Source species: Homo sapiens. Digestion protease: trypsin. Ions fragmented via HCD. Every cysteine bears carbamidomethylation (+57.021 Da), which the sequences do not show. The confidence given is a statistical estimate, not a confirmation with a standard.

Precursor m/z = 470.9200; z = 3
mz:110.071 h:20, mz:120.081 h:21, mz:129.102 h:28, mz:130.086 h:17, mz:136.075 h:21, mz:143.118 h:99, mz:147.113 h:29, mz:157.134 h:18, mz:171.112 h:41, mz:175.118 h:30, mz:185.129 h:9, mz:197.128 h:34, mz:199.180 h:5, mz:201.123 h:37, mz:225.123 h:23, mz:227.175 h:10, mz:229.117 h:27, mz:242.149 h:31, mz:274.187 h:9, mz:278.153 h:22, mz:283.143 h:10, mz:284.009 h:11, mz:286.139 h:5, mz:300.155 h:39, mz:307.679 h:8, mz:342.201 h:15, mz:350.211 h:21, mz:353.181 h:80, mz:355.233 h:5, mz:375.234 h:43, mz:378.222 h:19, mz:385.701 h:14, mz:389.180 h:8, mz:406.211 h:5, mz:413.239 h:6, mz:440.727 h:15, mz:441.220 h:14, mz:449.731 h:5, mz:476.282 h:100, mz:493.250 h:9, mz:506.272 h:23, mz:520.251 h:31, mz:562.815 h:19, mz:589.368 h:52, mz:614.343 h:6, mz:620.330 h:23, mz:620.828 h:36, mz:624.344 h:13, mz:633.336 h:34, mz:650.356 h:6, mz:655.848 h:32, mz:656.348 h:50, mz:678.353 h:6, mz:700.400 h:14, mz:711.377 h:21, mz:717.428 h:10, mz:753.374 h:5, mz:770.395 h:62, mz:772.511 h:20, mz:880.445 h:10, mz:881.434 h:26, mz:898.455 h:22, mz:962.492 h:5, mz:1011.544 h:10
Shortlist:
1. VADLLQHINQMK isolated at M+1 - 0.90
Chemical formula: C61H104N18O18S
Intensity explained: 50%
Backbone bonds with an ion: 11 of 11
Taxon: Homo sapiens
Measured neutral mass: 1409.738 Da (M+1 peak)
Order not shown by the fragments: none
Labelled peaks:
mz:110.071 h:20 ion:imm(H), mz:120.081 h:21 ion:?, mz:129.102 h:28 ion:y1-H2O, mz:130.086 h:17 ion:y1-NH3, mz:136.075 h:21 ion:?, mz:143.118 h:99 ion:a2, mz:147.113 h:29 ion:y1, mz:157.134 h:18 ion:?, mz:171.112 h:41 ion:b2, mz:175.118 h:30 ion:?, mz:185.129 h:9 ion:?, mz:197.128 h:34 ion:?, mz:199.180 h:5 ion:?, mz:201.123 h:37 ion:?, mz:225.123 h:23 ion:?, mz:227.175 h:10 ion:?, mz:229.117 h:27 ion:?, mz:242.149 h:31 ion:?, mz:274.187 h:9 ion:?, mz:278.153 h:22 ion:y2, mz:283.143 h:10 ion:?, mz:284.009 h:11 ion:?, mz:286.139 h:5 ion:b3, mz:300.155 h:39 ion:int ADL, mz:307.679 h:8 ion:?, mz:342.201 h:15 ion:int DLL, mz:350.211 h:21 ion:?, mz:353.181 h:80 ion:?, mz:355.233 h:5 ion:int LLQ, mz:375.234 h:43 ion:?, mz:378.222 h:19 ion:?, mz:385.701 h:14 ion:y6 2+, mz:389.180 h:8 ion:y3-NH3, mz:406.211 h:5 ion:y3, mz:413.239 h:6 ion:int ADLL, mz:440.727 h:15 ion:?, mz:441.220 h:14 ion:y7-NH3 2+, mz:449.731 h:5 ion:y7 2+, mz:476.282 h:100 ion:?, mz:493.250 h:9 ion:int QHIN, mz:506.272 h:23 ion:y8 2+, mz:520.251 h:31 ion:y4, mz:562.815 h:19 ion:y9 2+, mz:589.368 h:52 ion:?, mz:614.343 h:6 ion:?, mz:620.330 h:23 ion:y10 2+, mz:620.828 h:36 ion:y10 2+ 13C, mz:624.344 h:13 ion:?, mz:633.336 h:34 ion:y5, mz:650.356 h:6 ion:?, mz:655.848 h:32 ion:y11 2+, mz:656.348 h:50 ion:y11 2+ 13C, mz:678.353 h:6 ion:?, mz:700.400 h:14 ion:?, mz:711.377 h:21 ion:?, mz:717.428 h:10 ion:?, mz:753.374 h:5 ion:y6-NH3, mz:770.395 h:62 ion:y6, mz:772.511 h:20 ion:?, mz:880.445 h:10 ion:?, mz:881.434 h:26 ion:y7-NH3, mz:898.455 h:22 ion:y7, mz:962.492 h:5 ion:?, mz:1011.544 h:10 ion:y8